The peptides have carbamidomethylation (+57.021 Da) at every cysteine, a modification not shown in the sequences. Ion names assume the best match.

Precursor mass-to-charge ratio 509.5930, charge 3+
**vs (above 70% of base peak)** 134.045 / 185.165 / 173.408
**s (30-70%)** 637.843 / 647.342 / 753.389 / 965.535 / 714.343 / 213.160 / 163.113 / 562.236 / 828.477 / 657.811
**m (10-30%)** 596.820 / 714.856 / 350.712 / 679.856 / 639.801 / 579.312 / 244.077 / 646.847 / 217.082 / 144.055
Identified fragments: 134.045 y1 +D | 562.236 y5 | 657.811 y11^2 | 213.160 b2 +VL | 828.477 b7 | 965.535 b8 +H | 646.847 b11^2 +PET | 217.082 y2-H2O | 637.843 b11-H2O^2 | 185.165 a2
Rank 1: VLFAHFLHPETTD
Posterior probability: 99%
Close rivals: none
Monoisotopic mass: 1525.7565 Da
Intensity explained: 51%
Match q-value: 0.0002
From protein: aconitate hydratase (acoA3, A0A0D8FRU2)
Position in protein: 41-53
Species: Ferrimicrobium acidiphilum
Cleavage: one end was not made by the enzyme
Residues the ladder does not order: V1-L2, F3-L7, P9-T11

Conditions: The sample was obtained from Ferrimicrobium acidiphilum DSM 19497. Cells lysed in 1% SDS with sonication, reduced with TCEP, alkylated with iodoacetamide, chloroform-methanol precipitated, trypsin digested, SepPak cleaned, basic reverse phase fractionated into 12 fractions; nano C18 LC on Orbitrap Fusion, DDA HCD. Sample details: strain: DSM 19497; material: cells. Digestion: trypsin. Precursors were fragmented using HCD; instrument: Orbitrap Fusion.